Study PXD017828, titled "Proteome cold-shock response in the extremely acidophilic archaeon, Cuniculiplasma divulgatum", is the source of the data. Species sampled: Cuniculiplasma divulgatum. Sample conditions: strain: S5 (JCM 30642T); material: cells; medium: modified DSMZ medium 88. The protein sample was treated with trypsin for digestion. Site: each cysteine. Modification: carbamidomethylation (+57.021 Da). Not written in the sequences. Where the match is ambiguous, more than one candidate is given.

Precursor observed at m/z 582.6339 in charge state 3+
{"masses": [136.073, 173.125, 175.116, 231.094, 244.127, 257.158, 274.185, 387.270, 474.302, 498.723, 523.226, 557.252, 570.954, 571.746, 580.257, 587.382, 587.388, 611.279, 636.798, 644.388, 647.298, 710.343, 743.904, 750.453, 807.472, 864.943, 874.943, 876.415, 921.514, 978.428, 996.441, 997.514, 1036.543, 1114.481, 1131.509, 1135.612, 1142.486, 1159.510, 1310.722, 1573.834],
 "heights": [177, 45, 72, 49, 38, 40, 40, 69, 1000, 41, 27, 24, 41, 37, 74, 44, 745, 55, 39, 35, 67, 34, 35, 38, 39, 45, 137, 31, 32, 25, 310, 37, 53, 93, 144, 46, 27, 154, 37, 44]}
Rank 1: DGSTLHVDNGYISLVR (firm)
Theoretical neutral mass: 1744.8744 Da; Intensity explained: 82%; Bonds covered: 12 of 15; Protein: Single-stranded DNA-binding protein (CPM_0454, A0A1N5T734); Location: 68-83; Stretches of unproven order: D1-G2, T4-H6
Annotated peaks:
- 136.073: Y immonium
- 175.116: y1
- 257.158: y2-NH3
- 274.185: y2
- 387.270: y3
- 474.302: y4
- 498.723: b10++
- 571.746: b11-NH3++
- 580.257: b11++
- 587.388: y5
- 611.279: b6
- 636.798: b12++
- 710.343: b7
- 743.904: y13++
- 750.453: y6
- 807.472: y7
- 921.514: y8
- 978.428: b10-H2O
- 996.441: b10
- 1036.543: y9
- 1131.509: a11
- 1135.612: y10
- 1142.486: b11-NH3
- 1159.510: b11
- 1573.834: y14